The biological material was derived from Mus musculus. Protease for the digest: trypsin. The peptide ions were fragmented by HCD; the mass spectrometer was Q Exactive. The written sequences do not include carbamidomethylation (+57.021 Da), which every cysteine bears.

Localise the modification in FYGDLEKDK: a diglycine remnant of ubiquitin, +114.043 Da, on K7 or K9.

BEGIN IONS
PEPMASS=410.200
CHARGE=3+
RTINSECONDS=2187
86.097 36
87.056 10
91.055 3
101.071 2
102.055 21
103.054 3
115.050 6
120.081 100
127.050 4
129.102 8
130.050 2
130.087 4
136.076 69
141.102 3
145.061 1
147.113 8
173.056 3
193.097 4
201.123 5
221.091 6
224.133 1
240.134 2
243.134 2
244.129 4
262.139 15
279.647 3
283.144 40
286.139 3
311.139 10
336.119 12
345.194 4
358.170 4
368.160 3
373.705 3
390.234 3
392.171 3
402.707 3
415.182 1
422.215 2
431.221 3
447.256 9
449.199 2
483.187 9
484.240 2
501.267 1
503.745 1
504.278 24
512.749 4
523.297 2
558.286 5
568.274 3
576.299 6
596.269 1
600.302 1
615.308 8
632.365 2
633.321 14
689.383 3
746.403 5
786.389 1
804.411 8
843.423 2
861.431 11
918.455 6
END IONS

The evidence from y1 at 147.113 and y2 at 262.139 fits K7 and not K9. K7 bears the modification, and the peptide is FYGDLEK(gg)DK.

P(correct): 0.99
Explained peaks: 147.113 [y1] | 262.139 [y2] | 504.278 [y3] | 633.321 [y4] | 746.403 [y5] | 373.705 [y5 2+] | 861.431 [y6] | 431.221 [y6 2+] | 918.455 [y7] | 311.139 [b2] | 368.160 [b3] | 483.187 [b4] | 596.269 [b5] | 129.102 [y1-H2O] | 130.087 [y1-NH3] | 244.129 [y2-H2O] | 615.308 [y4-H2O] | 843.423 [y6-H2O] | 422.215 [y6-H2O 2+] | 283.144 [a2] | 568.274 [a5] | 145.061 [internal GD-CO] | 173.056 [internal GD] | 193.097 [internal YG-CO] | 221.091 [internal YG] | 243.134 [internal LE] | 286.139 [internal GDL] | 336.119 [internal YGD] | 358.170 [internal K(gg)D] | 415.182 [internal GDLE] | 600.302 [internal DLEK(gg)] | 86.097 [L/I immonium] | 102.055 [E immonium] | 120.081 [F immonium] | 136.076 [Y immonium]